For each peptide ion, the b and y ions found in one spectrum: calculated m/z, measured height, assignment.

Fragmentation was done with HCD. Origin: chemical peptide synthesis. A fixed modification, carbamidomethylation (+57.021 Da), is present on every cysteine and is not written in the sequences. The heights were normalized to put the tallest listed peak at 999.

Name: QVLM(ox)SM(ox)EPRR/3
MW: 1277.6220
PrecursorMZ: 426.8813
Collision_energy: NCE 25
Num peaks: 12
166.114 10 y2²⁺
175.119 80 y1
214.640 200 y3²⁺
228.134 60 b2
279.161 10 y4²⁺
352.679 40 y5²⁺
396.195 689 y6²⁺
428.273 40 y3
469.713 719 y7²⁺
526.255 999 y8²⁺
552.762 10 b9²⁺
575.789 70 y9²⁺

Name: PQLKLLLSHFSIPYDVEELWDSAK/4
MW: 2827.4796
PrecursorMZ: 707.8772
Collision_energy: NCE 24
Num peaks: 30
147.113 37 y1
218.150 37 y2
305.182 92 y3
360.190 37 y6²⁺
420.209 204 y4
424.711 19 y7²⁺
489.232 55 y8²⁺
492.298 37 b13³⁺
538.767 74 y9²⁺
584.994 222 b15³⁺
606.288 647 y5
618.017 92 b16³⁺
632.874 55 b11²⁺
661.031 111 b17³⁺
689.416 462 b12²⁺
704.045 74 b18³⁺
719.372 333 y6
726.338 37 y12²⁺
819.474 111 b14²⁺
848.415 389 y7
868.463 37 y22³⁺
876.988 999 b15²⁺
926.522 333 b16²⁺
977.457 407 y8
991.043 130 b17²⁺
1055.565 240 b18²⁺
1076.526 55 y9
1112.107 37 b19²⁺
1191.553 37 y10
1377.825 55 b12

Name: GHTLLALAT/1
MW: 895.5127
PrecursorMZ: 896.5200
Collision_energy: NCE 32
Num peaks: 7
195.088 330 b2
296.135 629 b3
409.219 519 b4
522.303 549 b5
593.341 999 b6
706.425 450 b7
777.462 230 b8

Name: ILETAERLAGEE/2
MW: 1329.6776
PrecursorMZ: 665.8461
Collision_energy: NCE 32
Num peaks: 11
227.175 689 b2
356.218 150 b3
457.266 70 b4
528.303 20 b5
657.345 80 b6
674.347 30 y6
803.389 20 y7
874.427 390 y8
975.474 749 y9
1104.517 999 y10
1217.601 190 y11

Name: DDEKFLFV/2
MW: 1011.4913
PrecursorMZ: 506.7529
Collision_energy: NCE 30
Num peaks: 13
118.086 789 y1
231.061 220 b2
265.155 749 y2
360.104 80 b3
374.679 20 b6²⁺
448.213 10 b7²⁺
488.199 160 b4
525.307 10 y4
635.267 390 b5
653.402 110 y5
748.351 999 b6
782.445 110 y6
895.420 370 b7

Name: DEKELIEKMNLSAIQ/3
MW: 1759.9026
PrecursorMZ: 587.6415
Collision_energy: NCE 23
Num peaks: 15
147.076 999 y1
245.077 20 b2
260.160 160 y2
373.172 10 b3
418.230 10 y4
502.214 20 b4
615.298 70 b5
615.805 20 b10²⁺
672.347 50 b11²⁺
715.863 40 b12²⁺
728.383 120 b6
751.382 539 b13²⁺
776.397 10 y7
807.924 360 b14²⁺
857.425 60 b7

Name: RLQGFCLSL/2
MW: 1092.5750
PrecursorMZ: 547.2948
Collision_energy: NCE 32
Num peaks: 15
132.102 340 y1
219.134 769 y2
270.192 50 b2
301.674 90 b5²⁺
332.218 20 y3
381.689 80 b6²⁺
398.251 180 b3
438.231 20 b7²⁺
455.272 210 b4
481.747 130 b8²⁺
492.249 10 y4
602.341 819 b5
762.372 999 b6
875.456 659 b7
962.488 270 b8

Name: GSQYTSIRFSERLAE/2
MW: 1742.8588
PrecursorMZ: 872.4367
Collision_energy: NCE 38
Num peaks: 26
145.061 359 b2
148.060 484 y1
219.098 468 y2
273.119 999 b3
332.182 47 y3
436.183 297 b4
447.227 47 b8²⁺
488.283 827 y4
537.230 140 b5
560.809 109 y9²⁺
604.325 219 y10²⁺
617.325 281 y5
624.262 62 b6
654.849 156 y11²⁺
704.357 500 y6
706.849 983 b12²⁺
736.381 109 y12²⁺
763.392 125 b13²⁺
798.910 281 b14²⁺
800.410 94 y13²⁺
851.426 952 y7
893.448 250 b8
1040.516 47 b9
1127.548 94 b10
1256.591 312 b11
1308.691 94 y11

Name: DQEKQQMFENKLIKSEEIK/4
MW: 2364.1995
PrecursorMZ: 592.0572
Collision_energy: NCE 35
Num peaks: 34
147.113 999 y1
244.093 589 b2
251.119 90 b4²⁺
260.197 749 y2
315.148 100 b5²⁺
367.208 60 y6²⁺
373.135 140 b3
379.177 120 b6²⁺
389.239 70 y3
401.243 20 y10³⁺
423.750 20 y7²⁺
480.292 50 y8²⁺
493.280 90 y12³⁺
501.230 70 b4
518.282 90 y4
536.960 20 y13³⁺
544.340 70 y9²⁺
544.940 20 b13³⁺
601.361 230 y10²⁺
605.314 400 y5
622.333 30 y15³⁺
629.289 180 b5
665.031 90 y16³⁺
665.882 240 y11²⁺
708.045 100 y17³⁺
733.409 370 y6
739.417 609 y12²⁺
757.348 220 b6
804.937 180 y13²⁺
846.493 250 y7
868.966 60 y14²⁺
888.388 40 b7
932.995 30 y15²⁺
959.577 160 y8

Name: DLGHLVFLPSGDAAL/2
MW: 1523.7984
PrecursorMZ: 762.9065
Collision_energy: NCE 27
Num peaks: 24
132.102 60 y1
203.139 180 y2
274.176 20 y3
423.199 60 b4
448.255 30 b8²⁺
496.782 50 b9²⁺
533.257 10 y6
536.283 130 b5
540.298 30 b10²⁺
626.322 240 b12²⁺
630.309 500 y7
635.351 280 b6
661.841 190 b13²⁺
697.359 60 b14²⁺
743.393 80 y8
782.420 370 b7
890.462 20 y9
895.504 999 b8
992.556 20 b9
1079.588 30 b10
1136.610 10 b11
1251.637 90 b12
1322.674 100 b13
1393.711 30 b14

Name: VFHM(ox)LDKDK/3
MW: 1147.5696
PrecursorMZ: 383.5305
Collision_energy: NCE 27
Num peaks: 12
147.113 280 y1
247.144 60 b2
262.140 250 y2
383.194 160 y6²⁺
384.203 150 b3
390.235 190 y3
451.724 989 y7²⁺
501.739 80 b8²⁺
505.262 70 y4
525.258 999 y8²⁺
618.346 130 y5
765.381 330 y6

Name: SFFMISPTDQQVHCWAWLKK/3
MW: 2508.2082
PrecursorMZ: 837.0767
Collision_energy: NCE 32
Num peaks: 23
147.113 50 y1
235.108 639 b2
275.208 190 y2
382.176 999 b3
388.292 130 y3
513.217 200 b4
574.371 120 y4
626.301 50 b5
645.408 90 y5
742.385 80 y11²⁺
799.898 70 y12²⁺
831.488 40 y6
850.422 60 y13²⁺
898.949 749 y14²⁺
942.465 969 y15²⁺
991.518 150 y7
999.007 390 y16²⁺
1064.527 170 y17²⁺
1128.577 180 y8
1138.061 110 y18²⁺
1227.646 70 y9
1355.704 40 y10
1483.763 20 y11

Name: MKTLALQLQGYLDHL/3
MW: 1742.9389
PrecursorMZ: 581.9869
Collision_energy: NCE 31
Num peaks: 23
132.102 30 y1
260.143 120 b2
269.161 400 y2
329.701 60 b6²⁺
330.671 30 y5²⁺
361.190 40 b3
384.188 320 y3
393.731 190 b7²⁺
423.211 50 y7²⁺
450.273 40 b8²⁺
474.274 70 b4
479.753 50 y8²⁺
497.272 260 y4
543.783 20 y9²⁺
545.312 240 b5
658.396 260 b6
660.335 130 y5
717.357 999 y6
786.454 390 b7
845.415 220 y7
899.538 90 b8
958.499 280 y8
1086.558 20 y9